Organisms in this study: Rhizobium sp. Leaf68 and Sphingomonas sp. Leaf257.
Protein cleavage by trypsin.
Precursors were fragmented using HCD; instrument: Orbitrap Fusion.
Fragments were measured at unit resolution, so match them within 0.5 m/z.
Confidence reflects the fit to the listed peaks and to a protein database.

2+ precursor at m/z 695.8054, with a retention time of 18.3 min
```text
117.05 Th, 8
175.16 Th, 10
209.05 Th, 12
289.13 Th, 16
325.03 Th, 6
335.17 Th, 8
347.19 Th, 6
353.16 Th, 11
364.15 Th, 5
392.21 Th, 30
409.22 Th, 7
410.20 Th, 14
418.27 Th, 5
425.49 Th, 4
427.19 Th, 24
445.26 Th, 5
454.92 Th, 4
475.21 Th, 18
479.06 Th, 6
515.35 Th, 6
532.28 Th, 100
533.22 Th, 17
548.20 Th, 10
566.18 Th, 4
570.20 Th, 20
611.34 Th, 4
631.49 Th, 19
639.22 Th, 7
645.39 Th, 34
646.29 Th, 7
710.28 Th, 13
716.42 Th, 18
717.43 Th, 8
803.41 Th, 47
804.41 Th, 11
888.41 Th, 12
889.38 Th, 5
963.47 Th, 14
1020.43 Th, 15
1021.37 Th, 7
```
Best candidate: EPGSGC[Carbamidomethyl]SAIGGENR 99%
Modifications: carbamidomethylation on C6
Chemical formula: C53H87N19O23S
Monoisotopic mass: 1389.5943 Da
Cleavages seen: 11 of 13
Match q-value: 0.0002
Labelled peaks:
  175.16 y1
  289.13 y2
  418.27 y3
  475.21 y4
  532.28 y5
  645.39 y6
  716.42 y7
  803.41 y8
  963.47 y9
  1020.43 y10
  631.49 y13^2
  515.35 y5-NH3
  209.05 b2-H2O
  353.16 b4-H2O
  410.20 b5-H2O
  570.20 b6-H2O
  888.41 a10
  533.22 y5 13C
  646.29 y6 13C
  717.43 y7 13C
  804.41 y8 13C
  1021.37 y10 13C